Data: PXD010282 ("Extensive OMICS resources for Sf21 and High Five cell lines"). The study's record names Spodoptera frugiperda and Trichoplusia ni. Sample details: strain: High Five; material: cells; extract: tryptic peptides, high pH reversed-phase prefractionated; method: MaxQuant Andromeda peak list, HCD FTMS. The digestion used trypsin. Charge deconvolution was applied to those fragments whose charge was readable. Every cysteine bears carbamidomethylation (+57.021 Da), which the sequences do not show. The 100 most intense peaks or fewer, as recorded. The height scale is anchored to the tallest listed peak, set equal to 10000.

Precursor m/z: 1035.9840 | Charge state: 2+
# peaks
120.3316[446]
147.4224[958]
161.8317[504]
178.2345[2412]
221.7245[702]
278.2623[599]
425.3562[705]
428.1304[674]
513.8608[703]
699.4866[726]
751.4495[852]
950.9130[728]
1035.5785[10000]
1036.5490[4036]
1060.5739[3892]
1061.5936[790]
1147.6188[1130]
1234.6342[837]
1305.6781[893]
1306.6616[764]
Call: SSSDSGSSAASSPPDTPLPAPR
How sure: uncertain
Observed mass: 2069.953 Da
Fragment annotation: 751.4495: y7, 1060.5739: y10, 1147.6188: y11, 1234.6342: y12, 1305.6781: y13